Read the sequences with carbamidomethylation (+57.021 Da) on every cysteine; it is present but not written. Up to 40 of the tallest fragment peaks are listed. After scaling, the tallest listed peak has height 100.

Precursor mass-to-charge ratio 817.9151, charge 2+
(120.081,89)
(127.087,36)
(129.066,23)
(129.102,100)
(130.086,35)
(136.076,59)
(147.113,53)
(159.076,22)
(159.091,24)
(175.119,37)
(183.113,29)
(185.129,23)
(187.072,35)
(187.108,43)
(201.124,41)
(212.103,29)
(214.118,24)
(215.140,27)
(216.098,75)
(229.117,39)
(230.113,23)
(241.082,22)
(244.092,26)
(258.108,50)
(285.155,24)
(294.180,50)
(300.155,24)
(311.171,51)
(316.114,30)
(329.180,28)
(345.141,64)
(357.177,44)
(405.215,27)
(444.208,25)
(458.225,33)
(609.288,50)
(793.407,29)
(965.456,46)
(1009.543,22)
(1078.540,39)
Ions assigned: 129.102 is y1-H2O; 120.081 is imm. F; 345.141 is int SQE; 147.113 is y1; 311.171 is b3-H2O; 294.180 is y2; 609.288 is y5; 965.456 is y9; 357.177 is int QEV; 201.124 is b2; 1078.540 is y10; 130.086 is y1-NH3; 458.225 is b4; 316.114 is int GEE; 183.113 is b2-H2O; 793.407 is y7; 329.180 is b3; 405.215 is y3-H2O; 244.092 is int GDA; 444.208 is int SQEV; 300.155 is int DAL
Best match: ISQEVLGDALGEEFK (80%); or ISQEVIGDALGEEFK (15%)

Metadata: The enzyme used for digestion was trypsin. How were the ions fragmented? By HCD.